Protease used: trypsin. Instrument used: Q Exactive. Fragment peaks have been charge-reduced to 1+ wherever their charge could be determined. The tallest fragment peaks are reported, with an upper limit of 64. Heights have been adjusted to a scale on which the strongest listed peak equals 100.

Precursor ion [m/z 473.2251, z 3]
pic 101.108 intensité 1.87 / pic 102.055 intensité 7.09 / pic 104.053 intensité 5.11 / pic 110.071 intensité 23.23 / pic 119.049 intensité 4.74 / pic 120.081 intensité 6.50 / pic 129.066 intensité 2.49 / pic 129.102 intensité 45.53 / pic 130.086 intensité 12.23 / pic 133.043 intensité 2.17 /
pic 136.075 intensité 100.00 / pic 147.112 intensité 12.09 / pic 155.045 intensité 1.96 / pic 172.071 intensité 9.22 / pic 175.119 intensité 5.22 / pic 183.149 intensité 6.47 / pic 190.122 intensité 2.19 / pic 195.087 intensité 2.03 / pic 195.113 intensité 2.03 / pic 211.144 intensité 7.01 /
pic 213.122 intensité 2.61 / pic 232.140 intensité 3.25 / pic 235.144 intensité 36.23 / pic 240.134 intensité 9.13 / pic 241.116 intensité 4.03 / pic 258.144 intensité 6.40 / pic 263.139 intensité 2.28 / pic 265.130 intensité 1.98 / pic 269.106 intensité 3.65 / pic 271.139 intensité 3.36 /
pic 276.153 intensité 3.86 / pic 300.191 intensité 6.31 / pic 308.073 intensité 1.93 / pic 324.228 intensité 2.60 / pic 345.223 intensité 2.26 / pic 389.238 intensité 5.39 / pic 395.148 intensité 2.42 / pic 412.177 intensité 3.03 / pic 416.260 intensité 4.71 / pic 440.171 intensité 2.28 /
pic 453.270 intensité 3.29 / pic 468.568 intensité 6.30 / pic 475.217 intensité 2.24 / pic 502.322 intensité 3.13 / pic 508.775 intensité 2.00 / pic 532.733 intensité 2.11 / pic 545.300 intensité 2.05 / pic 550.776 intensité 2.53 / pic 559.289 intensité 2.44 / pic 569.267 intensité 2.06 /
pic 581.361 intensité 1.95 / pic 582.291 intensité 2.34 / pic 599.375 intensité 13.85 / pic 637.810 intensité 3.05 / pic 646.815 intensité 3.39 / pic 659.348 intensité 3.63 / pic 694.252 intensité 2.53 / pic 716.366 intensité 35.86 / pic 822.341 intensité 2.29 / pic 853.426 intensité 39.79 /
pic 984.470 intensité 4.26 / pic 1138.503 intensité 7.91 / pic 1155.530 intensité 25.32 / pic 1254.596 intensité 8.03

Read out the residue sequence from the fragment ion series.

The precursor is at m/z 473.2251, its charge is 3+, and its neutral mass is 1416.653 Da.

With water plus a proton (19.018) as the starting point, the y ladder from the C-terminus reads:
y1 175.119: +156.101 = R
y2 232.140: +57.021 = G
y3 345.223: +113.083 = L/I
y4 416.260: +71.037 = A
y5 545.300: +129.040 = E
y6 659.348: +114.048 = N
y7 716.366: +57.018 = G
y8 853.426: +137.060 = H
y9 984.470: +131.044 = M
y11 1155.530: +171.060 = a mass that would fit G + N
y12 1254.596: +99.066 = V
What is left from the last y ion to MH+: 163.06 = Y

The steps fix YV[gap 171.060]MHGNEALGR, where a mass stands for residues that they leave open. L stands for leucine or isoleucine, which have the same mass.

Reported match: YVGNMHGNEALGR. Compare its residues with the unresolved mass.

GN weighs 171.064, for the gap of 171.060.
Its calculated mass is 1416.657 Da, and the precursor gives 1416.653.

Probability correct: 99%
Annotated peaks:
102.055 → E immonium
104.053 → M immonium
110.071 → H immonium
136.075 → Y immonium
172.071 → int(GN)
175.119 → y1
195.087 → int(HG)
232.140 → y2
235.144 → a2
263.139 → b2
269.106 → int(MH)
271.139 → int(VGN)
345.223 → y3
416.260 → y4
440.171 → int(GNMH)
545.300 → y5
569.267 → y11-H2O++
659.348 → y6
716.366 → y7
853.426 → y8
984.470 → y9
1138.503 → y11-NH3
1155.530 → y11
1254.596 → y12